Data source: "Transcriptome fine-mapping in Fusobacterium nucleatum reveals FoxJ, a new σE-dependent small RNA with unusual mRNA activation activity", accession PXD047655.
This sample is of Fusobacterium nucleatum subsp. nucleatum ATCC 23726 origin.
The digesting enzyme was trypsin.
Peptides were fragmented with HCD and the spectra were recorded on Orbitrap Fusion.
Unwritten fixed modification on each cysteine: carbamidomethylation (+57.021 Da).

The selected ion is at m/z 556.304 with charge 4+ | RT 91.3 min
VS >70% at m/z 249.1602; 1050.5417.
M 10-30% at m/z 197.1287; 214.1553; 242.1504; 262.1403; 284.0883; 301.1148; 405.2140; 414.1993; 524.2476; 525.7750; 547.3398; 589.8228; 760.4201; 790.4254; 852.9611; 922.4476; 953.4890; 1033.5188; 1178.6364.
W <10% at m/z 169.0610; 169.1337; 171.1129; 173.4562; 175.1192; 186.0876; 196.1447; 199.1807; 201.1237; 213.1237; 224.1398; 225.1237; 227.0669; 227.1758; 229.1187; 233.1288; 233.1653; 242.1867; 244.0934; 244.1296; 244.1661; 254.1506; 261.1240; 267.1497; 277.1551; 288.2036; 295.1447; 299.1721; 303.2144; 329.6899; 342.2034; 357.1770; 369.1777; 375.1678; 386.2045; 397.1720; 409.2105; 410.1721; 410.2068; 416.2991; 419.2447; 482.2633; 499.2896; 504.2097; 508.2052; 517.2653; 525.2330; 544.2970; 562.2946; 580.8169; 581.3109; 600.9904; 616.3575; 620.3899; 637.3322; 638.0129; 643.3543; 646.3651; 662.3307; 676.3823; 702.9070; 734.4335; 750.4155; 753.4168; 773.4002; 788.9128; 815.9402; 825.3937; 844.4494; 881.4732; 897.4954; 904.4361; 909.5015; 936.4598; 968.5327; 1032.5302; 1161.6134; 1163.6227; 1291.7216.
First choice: YIQLGQDIIKPYNEMIRK, probability 0.99
PTMs: none; Chemical formula: C101H164N26O28S; Share of listed intensity explained: 67%; Bonds covered: 14 of 17; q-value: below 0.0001; Species: Fusobacterium nucleatum
Annotation:
303.2144  y2 +RK
416.2991  y3 +I
547.3398  y4 +M
676.3823  y5 +E
790.4254  y6 +N
953.4890  y7 +Y
1050.5417  y8 +P
525.7750  y8^2+
1178.6364  y9 +K
589.8228  y9^2+
1291.7216  y10 +I
646.3651  y10^2+
702.9070  y11^2+ +I
760.4201  y12^2+ +D
852.9611  y14^2+ +GQ
909.5015  y15^2+ +L
277.1551  b2 +YI
405.2140  b3 +Q
329.6899  y5-H2O^2+
773.4002  y6-NH3
936.4598  y7-NH3
1032.5302  y8-H2O
1033.5188  y8-NH3
517.2653  y8-NH3^2+
1161.6134  y9-NH3
580.8169  y9-H2O^2+
581.3109  y9-NH3^2+
815.9402  y13-NH3^2+
844.4494  y14-NH3^2+
249.1602  a2
171.1129  int(LG)
186.0876  int(GQ)
199.1807  int(II-CO)
201.1237  int(DI-CO)
214.1553  int(IQ-CO)
227.1758  int(II)
229.1187  int(DI)
233.1288  int(PY-CO)
242.1504  int(IQ)
242.1867  int(IK)
244.0934  int(QD)
261.1240  int(PY)
299.1721  int(QLG)
301.1148  int(GQD)
342.2034  int(DII)
357.1770  int(QDI)
375.1678  int(PYN)
414.1993  int(LGQD)
504.2097  int(PYNE)